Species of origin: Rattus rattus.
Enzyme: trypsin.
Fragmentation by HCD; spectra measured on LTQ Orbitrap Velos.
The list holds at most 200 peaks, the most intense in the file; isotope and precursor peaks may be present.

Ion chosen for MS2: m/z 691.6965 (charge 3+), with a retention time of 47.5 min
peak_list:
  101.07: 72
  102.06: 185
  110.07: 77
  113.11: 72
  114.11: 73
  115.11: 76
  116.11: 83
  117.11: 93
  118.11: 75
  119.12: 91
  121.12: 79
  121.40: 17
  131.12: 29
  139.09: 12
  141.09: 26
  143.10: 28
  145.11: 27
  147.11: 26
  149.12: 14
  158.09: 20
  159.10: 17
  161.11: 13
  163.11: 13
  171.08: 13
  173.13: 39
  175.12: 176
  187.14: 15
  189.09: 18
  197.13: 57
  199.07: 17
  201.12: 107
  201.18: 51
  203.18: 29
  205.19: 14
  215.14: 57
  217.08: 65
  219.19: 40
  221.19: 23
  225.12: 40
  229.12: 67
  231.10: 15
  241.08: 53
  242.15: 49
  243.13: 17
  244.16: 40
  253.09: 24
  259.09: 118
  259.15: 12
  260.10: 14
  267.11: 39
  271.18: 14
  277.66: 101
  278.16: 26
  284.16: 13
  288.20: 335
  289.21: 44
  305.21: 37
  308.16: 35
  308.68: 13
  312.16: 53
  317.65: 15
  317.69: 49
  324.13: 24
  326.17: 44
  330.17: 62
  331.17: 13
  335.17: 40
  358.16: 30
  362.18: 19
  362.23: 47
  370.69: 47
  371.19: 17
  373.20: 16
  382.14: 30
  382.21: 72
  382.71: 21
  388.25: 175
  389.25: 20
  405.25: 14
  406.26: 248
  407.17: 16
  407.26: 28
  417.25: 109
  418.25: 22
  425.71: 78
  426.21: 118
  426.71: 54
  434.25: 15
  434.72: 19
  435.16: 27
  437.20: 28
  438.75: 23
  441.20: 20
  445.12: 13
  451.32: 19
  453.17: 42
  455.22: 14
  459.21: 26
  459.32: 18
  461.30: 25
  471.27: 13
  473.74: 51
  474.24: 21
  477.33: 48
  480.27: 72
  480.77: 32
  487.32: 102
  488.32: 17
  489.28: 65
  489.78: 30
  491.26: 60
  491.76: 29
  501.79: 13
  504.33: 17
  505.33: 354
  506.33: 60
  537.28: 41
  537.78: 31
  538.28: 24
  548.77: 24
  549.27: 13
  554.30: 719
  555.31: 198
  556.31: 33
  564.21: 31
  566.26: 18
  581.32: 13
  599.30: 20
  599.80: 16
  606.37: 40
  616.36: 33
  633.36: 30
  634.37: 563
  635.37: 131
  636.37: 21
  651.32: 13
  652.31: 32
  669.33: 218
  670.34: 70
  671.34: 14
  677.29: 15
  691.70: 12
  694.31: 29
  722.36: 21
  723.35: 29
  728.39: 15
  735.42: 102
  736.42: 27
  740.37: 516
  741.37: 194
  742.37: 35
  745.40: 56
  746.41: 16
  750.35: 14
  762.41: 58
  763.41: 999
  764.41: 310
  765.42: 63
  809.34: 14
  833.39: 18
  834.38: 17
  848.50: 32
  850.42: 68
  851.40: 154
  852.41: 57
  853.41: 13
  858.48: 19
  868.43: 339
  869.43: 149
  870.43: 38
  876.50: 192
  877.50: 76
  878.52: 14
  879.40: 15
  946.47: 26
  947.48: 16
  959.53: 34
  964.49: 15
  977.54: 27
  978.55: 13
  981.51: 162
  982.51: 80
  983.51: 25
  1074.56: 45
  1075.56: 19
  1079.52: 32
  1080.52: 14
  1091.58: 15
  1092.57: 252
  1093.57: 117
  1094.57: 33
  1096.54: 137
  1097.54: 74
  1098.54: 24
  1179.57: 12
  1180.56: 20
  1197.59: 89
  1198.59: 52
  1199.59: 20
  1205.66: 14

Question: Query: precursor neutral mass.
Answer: That works out to 2072.068 Da: (m/z − 1.00728) × 3.

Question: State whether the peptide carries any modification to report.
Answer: Yes, it carries an iTRAQ 8-plex tag on the N-terminus.

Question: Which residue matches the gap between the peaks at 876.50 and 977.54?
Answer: Gap: 101.04 | Match: threonine (T) | Residue mass: 101.05

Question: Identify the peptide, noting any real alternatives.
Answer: [iTRAQ8plex]-TVEELTDLQADHELR (0.99)

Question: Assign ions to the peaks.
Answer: 101.07 = imm. Q; 102.06 = imm. E; 110.07 = imm. H; 113.11 = tag reporter; 114.11 = tag reporter; 115.11 = tag reporter; 116.11 = tag reporter; 117.11 = tag reporter; 118.11 = tag reporter; 119.12 = tag reporter; 121.12 = tag reporter; 158.09 = y1-NH3; 175.12 = y1; 187.14 = int LT-CO; 189.09 = int TD-CO; 197.13 = int LT-H2O; 199.07 = int TD-H2O; 201.12 = int VE-CO; 215.14 = int LT; 217.08 = int TD; 225.12 = int EL-H2O; 229.12 = int VE; 231.10 = int EE-CO; 241.08 = int EE-H2O; 242.15 = int LQ; 243.13 = int EL; 253.09 = int DH; 259.09 = int EE; 260.10 = int EE iso1; 267.11 = int HE; 271.18 = y2-NH3; 277.66 = y4 2+; 278.16 = y4 2+ iso1; 288.20 = y2; 289.21 = y2 iso1; 305.21 = whole tag; 312.16 = int LTD-H2O; 324.13 = int ADH; 330.17 = int LTD; 331.17 = int LTD iso1; 335.17 = y5 2+; 358.16 = int VEE; 370.69 = y6 2+; 371.19 = y6 2+ iso1; 382.14 = int DHE; 406.26 = b1; 407.26 = b1 iso1; 417.25 = y3; 418.25 = y3 iso1; 425.71 = y7-H2O 2+; 426.21 = y7-NH3 2+; 426.71 = y7-NH3 2+ iso1; 434.72 = y7 2+; 453.17 = int ADHE; 459.21 = int ELTD; 477.33 = a2; 487.32 = b2-H2O; 488.32 = b2-H2O iso1; 491.26 = y8 2+; 491.76 = y8 2+ iso1; 505.33 = b2; 506.33 = b2 iso1; 537.28 = y4-NH3; 538.28 = y4-NH3 iso1; 548.77 = y9 2+; 549.27 = y9 2+ iso1; 554.30 = y4; 555.31 = y4 iso1; 556.31 = y4 iso2; 599.30 = y10 2+; 599.80 = y10 2+ iso1; 606.37 = a3; 616.36 = b3-H2O; 634.37 = b3; 635.37 = b3 iso1; 636.37 = b3 iso2; 651.32 = y5-H2O; 652.31 = y5-NH3; 669.33 = y5; 670.34 = y5 iso1; 671.34 = y5 iso2; 691.70 = precursor 3+; 722.36 = y6-H2O; 723.35 = y6-NH3; 735.42 = a4; 736.42 = a4 iso1; 740.37 = y6; 741.37 = y6 iso1; 742.37 = y6 iso2; 745.40 = b4-H2O; 746.41 = b4-H2O iso1; 763.41 = b4; 764.41 = b4 iso1; 765.42 = b4 iso2; 848.50 = a5; 850.42 = y7-H2O; 851.40 = y7-NH3; 852.41 = y7-NH3 iso1; 853.41 = y7-NH3 iso2; 858.48 = b5-H2O; 868.43 = y7; 869.43 = y7 iso1; 870.43 = y7 iso2; 876.50 = b5; 877.50 = b5 iso1; 878.52 = b5 iso2; 959.53 = b6-H2O; 964.49 = y8-NH3; 977.54 = b6; 978.55 = b6 iso1; 981.51 = y8; 982.51 = y8 iso1; 983.51 = y8 iso2; 1074.56 = b7-H2O; 1075.56 = b7-H2O iso1; 1079.52 = y9-NH3; 1080.52 = y9-NH3 iso1; 1092.57 = b7; 1093.57 = b7 iso1; 1094.57 = b7 iso2; 1096.54 = y9; 1097.54 = y9 iso1; 1098.54 = y9 iso2; 1179.57 = y10-H2O; 1180.56 = y10-NH3; 1197.59 = y10; 1198.59 = y10 iso1; 1199.59 = y10 iso2; 1205.66 = b8

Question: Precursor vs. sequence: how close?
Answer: The m/z should be 691.6970 in theory, so the error is -0.8 ppm.

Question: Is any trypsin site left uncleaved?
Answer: None.

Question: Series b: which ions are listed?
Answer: b1, b2, b3, b4, b5, b6, b7 and b8.

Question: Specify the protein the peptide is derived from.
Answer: Cilia- and flagella-associated protein 418 (Cfap418, Q6AY71, Rattus norvegicus), residues 190 to 204.